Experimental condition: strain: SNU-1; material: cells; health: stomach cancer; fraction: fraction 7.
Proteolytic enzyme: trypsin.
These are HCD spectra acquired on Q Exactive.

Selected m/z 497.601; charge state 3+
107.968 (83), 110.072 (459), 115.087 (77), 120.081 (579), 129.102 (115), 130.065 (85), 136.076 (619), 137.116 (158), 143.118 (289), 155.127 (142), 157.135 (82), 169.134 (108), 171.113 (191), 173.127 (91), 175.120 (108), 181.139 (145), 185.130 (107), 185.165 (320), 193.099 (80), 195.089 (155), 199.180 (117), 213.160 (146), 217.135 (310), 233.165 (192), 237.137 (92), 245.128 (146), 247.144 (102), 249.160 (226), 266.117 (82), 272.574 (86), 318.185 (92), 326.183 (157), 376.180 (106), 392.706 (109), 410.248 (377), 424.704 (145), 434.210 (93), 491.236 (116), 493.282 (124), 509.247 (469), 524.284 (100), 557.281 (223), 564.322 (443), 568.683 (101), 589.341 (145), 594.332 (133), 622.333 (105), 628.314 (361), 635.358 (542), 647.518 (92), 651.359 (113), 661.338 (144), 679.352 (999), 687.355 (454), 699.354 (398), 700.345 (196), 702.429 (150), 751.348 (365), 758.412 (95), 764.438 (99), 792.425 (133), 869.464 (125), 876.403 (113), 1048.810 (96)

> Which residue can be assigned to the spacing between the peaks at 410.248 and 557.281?
Gap 147.033: methionine (M) with oxidation, residue mass 147.035.

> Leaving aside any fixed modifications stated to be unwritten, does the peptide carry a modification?
Yes, specifically oxidation on M12 and a heavy SILAC label on R16.

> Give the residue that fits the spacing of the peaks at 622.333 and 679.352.
That is a gap of 57.019, so it matches glycine (G) (residue mass 57.021).

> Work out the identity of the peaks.
imm. H = 110.072, y1 = 181.139, b2 = 195.089, y4 = 410.248, b5-H2O = 434.210, b6-H2O = 491.236, y5-CH4SO = 493.282, b6 = 509.247, y5 = 557.281, y6-CH4SO = 564.322, a7 = 594.332, b7 = 622.333, y6 = 628.314, y7-CH4SO = 635.358, a8 = 651.359, b8-H2O = 661.338, b8 = 679.352, y7 = 699.354, a9 = 764.438, b9 = 792.425, y9 = 869.464

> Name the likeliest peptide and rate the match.
HGGSLGLGLAAM[Oxidation]GTAR[Label:13C(6)] [99%]

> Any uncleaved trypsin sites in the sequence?
There are none.

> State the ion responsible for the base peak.
What appears at m/z 679.352 is b8, namely the first 8 residues (HGGSLGLG), charge 1+.